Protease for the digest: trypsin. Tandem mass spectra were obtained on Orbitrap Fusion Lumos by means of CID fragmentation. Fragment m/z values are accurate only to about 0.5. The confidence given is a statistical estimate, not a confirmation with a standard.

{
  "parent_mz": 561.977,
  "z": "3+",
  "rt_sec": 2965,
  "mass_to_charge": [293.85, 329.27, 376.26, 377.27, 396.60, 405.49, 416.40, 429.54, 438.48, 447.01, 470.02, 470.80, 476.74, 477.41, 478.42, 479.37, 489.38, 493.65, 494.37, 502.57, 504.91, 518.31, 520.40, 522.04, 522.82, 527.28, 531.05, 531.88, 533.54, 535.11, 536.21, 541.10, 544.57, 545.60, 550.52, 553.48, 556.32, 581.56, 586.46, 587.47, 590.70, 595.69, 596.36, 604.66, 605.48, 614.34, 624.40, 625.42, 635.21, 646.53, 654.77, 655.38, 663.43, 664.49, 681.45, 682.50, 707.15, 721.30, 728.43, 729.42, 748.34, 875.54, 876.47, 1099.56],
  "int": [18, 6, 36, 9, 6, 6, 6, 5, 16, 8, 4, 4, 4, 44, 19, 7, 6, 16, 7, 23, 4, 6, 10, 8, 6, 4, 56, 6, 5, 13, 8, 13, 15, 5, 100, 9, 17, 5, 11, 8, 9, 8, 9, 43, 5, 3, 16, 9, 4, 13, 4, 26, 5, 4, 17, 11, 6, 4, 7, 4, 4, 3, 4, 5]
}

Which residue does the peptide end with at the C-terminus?
It is lysine (K).

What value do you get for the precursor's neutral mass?
(m/z − 1.00728) × 3 = 1682.909 Da.

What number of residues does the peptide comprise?
Its length is 11 residues.

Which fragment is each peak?
ion	m/z
y1	376.26
y2	477.41
y3	624.40
y4	681.45
y5^2+	405.49
y8^2+	586.46
b1	329.27
b2	416.40
b4	614.34
b5	728.43
b6	875.54
b6^2+	438.48
b7^2+	502.57
b8^2+	531.05
b9^2+	604.66
y4-18	663.43
b4-18	596.36
p-18^3+	556.32
y1 isotope	377.27
y2 isotope	478.42
y3 isotope	625.42
b5 isotope	729.42

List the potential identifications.
(tmt)-VSPTNM(ox)QGFTK(tmt)
How sure: near certain, 99%

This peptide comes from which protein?
Histone deacetylase 3 (HDAC3, O15379), residues 73 to 83.

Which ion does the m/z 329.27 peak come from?
The ion at m/z 329.27 is b1, corresponding to the first residue (V), charge 1+.

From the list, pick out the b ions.
b1, b2, b4, b5, b6, b7, b8 and b9.

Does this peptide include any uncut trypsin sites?
There are none.